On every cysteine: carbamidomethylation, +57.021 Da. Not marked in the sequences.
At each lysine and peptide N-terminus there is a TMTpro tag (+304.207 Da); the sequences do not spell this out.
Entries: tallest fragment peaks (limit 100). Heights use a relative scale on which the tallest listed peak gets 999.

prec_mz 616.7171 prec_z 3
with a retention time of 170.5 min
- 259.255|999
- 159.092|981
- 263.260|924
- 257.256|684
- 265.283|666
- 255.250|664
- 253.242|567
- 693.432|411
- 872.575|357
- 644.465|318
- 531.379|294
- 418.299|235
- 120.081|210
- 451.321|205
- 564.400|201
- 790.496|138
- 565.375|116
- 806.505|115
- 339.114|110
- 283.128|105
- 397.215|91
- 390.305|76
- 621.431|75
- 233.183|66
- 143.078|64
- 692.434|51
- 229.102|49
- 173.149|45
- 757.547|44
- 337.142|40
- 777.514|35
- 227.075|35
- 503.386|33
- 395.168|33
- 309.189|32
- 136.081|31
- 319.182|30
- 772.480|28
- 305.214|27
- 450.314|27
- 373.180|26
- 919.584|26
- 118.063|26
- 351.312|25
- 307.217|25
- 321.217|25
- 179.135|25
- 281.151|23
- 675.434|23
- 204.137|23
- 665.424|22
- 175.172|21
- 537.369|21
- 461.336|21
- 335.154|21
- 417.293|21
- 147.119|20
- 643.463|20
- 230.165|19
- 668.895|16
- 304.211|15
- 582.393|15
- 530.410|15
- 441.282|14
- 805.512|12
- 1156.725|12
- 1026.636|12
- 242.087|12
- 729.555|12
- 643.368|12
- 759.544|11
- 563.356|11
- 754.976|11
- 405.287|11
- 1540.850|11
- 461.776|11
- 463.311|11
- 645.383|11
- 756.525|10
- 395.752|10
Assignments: 451.321 [y1]; 564.400 [y2]; 790.496 [y4]; 395.752 [y4^2]; 418.299 [b1]; 531.379 [b2]; 644.465 [b3]; 757.547 [b4]; 872.575 [b5]; 675.434 [y3-H2O]; 772.480 [y4-H2O]; 390.305 [a1]; 503.386 [a2]; 729.555 [a4]; 159.092 [imm W]; 305.214 [tag ion]
Peptide candidates:
1. LLLIDWPELK (confidence 99%)
Modifications: only the fixed ones
Monoisotopic mass: 1847.1418 Da
Backbone bonds with an ion: 8 of 9
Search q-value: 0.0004
Measured neutral mass: 1847.129 Da
Order not shown by the fragments: P7-E8

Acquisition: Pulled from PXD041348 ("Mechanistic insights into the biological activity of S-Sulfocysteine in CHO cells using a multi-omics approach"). The sample originates from Cricetulus griseus. Conditions of this sample: run type: fraction series; strain: CHO-K1 GS; material: cells; extract: tryptic peptides, high pH reversed-phase fraction; fraction: fraction 4. The enzyme used for digestion was trypsin. Acquired on timsTOF Pro.